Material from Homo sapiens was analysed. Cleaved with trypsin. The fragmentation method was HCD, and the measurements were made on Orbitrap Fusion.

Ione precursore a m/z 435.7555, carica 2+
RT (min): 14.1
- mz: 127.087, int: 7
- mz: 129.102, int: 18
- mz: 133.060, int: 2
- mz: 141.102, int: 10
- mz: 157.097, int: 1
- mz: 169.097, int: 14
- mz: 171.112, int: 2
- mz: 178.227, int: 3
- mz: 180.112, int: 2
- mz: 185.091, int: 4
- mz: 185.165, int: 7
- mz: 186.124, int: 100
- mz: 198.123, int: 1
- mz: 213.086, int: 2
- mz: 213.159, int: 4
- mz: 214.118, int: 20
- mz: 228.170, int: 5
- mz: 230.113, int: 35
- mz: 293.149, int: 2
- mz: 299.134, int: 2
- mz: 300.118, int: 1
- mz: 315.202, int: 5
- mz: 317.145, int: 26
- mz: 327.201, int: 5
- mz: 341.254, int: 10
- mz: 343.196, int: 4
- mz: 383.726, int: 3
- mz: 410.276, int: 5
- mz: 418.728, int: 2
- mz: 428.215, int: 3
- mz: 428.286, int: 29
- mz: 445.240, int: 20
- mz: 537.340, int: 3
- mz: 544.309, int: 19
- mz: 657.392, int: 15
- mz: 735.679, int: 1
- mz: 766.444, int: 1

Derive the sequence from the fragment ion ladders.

Precursor neutral mass is 869.496 Da (m/z 435.7555, charge state 2+).

Stepping through the y ions from the C-terminus, beginning from water plus a proton (19.018):
y1 133.060: +114.042 = N
y2 230.113: +97.053 = P
y3 317.145: +87.032 = S
y4 445.240: +128.095 = K
y5 544.309: +99.069 = V
y6 657.392: +113.083 = L/I
Delta mass, final y ion to intact peptide (MH+): 213.11 = a gap consistent with G + R, or N + V

b ions: N-terminus first, starting mass one proton (1.007):
b2 214.118: +213.111 = a gap consistent with G + R, or N + V
b3 327.201: +113.083 = L/I

Result: <213.111>LVKSPN, incomplete where a mass is shown. Read L as L or I.

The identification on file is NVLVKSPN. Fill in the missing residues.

Gap 213.111 -> NV (213.111)
Its calculated mass is 869.497 Da, and the precursor gives 869.496.

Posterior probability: 99%
Explained peaks: 133.060 = y1 | 230.113 = y2 | 317.145 = y3 | 445.240 = y4 | 544.309 = y5 | 657.392 = y6 | 214.118 = b2 | 327.201 = b3 | 213.086 = y2-17 | 299.134 = y3-18 | 300.118 = y3-17 | 428.215 = y4-17 | 537.340 = b5-17 | 186.124 = a2 | 157.097 = int SP-28 | 185.091 = int SP | 185.165 = int VL-28 | 213.159 = int VL | 228.170 = int VK | 315.202 = int VKS | 341.254 = int LVK | 428.286 = int LVKS